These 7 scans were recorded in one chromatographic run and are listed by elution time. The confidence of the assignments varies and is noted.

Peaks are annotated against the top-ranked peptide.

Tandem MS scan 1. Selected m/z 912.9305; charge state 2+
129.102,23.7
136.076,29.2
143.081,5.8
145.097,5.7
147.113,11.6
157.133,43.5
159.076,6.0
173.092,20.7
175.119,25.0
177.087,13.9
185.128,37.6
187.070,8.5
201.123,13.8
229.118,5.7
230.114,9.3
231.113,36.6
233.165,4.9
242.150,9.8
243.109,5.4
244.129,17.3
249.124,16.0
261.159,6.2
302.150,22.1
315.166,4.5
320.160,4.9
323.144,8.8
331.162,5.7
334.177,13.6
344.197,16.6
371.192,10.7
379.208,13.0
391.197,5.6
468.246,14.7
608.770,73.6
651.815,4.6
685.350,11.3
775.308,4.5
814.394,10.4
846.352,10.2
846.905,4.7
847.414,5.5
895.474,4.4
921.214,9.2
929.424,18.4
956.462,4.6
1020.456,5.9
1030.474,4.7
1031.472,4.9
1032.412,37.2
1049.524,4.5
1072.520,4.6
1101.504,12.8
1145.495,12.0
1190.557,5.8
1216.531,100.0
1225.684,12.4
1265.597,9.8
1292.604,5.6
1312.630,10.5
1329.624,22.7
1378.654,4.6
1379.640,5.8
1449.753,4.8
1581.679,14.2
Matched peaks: no ion series assigned
Assignment: not identified

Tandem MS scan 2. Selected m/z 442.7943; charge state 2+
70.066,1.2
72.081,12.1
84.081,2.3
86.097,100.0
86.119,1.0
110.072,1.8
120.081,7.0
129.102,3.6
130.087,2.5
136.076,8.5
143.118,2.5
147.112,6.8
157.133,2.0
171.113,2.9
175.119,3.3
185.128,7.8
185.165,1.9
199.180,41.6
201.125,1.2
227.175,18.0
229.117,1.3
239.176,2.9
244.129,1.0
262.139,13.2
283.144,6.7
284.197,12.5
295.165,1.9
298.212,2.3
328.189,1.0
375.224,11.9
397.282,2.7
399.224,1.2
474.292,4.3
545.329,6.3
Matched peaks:
mz,ion
147.112,y1 +K
262.139,y2 +D
375.224,y3 +I
474.292,y4 +V
545.329,y5 +A
227.175,b2 +LL
129.102,y1-18
130.087,y1-17
244.129,y2-18
199.180,a2
143.118,int(AV-28)
157.133,int(LA-28)
171.113,int(AV)
185.128,int(LA)
201.125,int(ID-28)
229.117,int(ID)
284.197,int(LAV)
298.212,int(LLA)
328.189,int(VID)
397.282,int(LLAV)
399.224,int(AVID)
72.081,imm V
84.081,imm K-17
86.097,imm L/I
Assignment: LLLAVIDK - 0.95
Precursor error: -0.2 ppm; Cleavages seen: 6 of 7

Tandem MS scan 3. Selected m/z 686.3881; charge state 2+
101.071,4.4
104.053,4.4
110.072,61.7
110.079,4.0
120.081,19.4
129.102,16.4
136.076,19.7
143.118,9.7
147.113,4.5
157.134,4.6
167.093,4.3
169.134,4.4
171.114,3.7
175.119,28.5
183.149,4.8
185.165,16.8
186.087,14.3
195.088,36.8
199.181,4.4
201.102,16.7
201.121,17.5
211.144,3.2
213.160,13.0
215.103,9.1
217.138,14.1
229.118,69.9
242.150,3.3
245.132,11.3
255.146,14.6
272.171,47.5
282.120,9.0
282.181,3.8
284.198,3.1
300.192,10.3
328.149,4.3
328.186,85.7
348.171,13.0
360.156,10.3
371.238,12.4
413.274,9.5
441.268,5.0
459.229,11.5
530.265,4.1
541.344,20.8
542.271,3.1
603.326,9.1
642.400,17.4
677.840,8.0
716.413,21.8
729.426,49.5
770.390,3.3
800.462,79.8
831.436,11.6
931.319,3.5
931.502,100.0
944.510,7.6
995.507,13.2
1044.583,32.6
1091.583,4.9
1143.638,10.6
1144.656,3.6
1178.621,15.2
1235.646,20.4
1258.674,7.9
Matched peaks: no ion series assigned
Assignment: unknown

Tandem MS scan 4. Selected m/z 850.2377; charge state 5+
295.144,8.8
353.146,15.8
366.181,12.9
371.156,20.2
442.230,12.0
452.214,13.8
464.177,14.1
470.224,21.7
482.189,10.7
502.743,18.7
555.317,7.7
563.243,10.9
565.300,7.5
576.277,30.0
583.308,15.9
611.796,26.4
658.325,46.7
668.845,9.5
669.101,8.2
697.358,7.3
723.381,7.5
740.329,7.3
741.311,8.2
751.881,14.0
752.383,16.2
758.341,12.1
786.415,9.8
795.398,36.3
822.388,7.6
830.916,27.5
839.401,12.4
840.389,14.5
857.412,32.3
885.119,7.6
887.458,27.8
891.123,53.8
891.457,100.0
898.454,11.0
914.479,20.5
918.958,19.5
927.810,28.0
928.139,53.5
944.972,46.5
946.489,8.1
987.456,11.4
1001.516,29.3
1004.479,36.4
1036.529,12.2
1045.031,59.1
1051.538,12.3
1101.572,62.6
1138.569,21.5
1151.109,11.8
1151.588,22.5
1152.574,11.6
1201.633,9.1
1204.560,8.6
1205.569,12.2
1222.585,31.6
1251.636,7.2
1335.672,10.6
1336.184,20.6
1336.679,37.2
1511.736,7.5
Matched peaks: no ion series assigned
Assignment: no reliable match

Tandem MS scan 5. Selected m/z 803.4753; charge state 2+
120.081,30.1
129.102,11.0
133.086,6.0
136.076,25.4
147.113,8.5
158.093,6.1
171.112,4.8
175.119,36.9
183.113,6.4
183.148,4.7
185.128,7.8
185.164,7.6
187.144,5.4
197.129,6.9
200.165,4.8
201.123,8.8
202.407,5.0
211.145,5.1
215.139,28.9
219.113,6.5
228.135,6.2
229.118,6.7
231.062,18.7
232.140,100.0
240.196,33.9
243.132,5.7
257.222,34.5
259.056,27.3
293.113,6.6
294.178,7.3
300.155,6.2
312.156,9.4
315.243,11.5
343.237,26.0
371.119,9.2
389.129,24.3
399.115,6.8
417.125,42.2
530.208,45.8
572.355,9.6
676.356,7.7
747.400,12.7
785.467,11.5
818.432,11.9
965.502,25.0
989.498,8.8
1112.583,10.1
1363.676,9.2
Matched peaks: no ion series assigned
Assignment: unknown

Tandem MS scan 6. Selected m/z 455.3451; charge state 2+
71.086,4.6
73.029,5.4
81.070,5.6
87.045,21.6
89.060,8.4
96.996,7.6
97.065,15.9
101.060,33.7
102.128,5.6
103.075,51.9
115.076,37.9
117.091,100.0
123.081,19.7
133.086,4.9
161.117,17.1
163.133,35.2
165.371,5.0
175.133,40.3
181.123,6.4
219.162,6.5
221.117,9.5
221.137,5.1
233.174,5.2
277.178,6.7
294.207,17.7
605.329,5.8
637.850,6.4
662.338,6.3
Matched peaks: no ion series assigned
Assignment: no reliable match

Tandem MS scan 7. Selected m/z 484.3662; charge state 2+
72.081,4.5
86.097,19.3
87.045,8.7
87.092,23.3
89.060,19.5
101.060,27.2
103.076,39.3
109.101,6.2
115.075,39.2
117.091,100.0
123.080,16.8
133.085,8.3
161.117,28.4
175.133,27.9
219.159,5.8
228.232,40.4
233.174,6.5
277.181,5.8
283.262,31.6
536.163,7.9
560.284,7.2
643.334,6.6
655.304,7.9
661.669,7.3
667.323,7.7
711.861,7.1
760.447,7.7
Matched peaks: no ion series assigned
Assignment: unidentified

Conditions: Taxonomy: Salmonella enterica subsp. enterica serovar Cerro. Pull-down of proteins from Salmonella enterica serovar Cerro 87 lysate using biotinylated DNA probes with or without phosphorothioate (PT) modification. The design compares proteins bound to the PT-modified probe (B12) with those bound to the non-PT probe (B34), which has the same sequence. Streptavidin bead pull-down with biotinylated DNA probes, SDS-PAGE, in-gel trypsin digestion, Strata X desalting, nano-LC C18 (44 min gradient), Q Exactive HCD MS/MS, Mascot search. Sample conditions: strain: Cerro 87; material: cell lysate pull-down; medium: LB; treatment: PT-modified DNA probe B12 pull-down. Digest: trypsin. The instrument in this experiment was Q Exactive.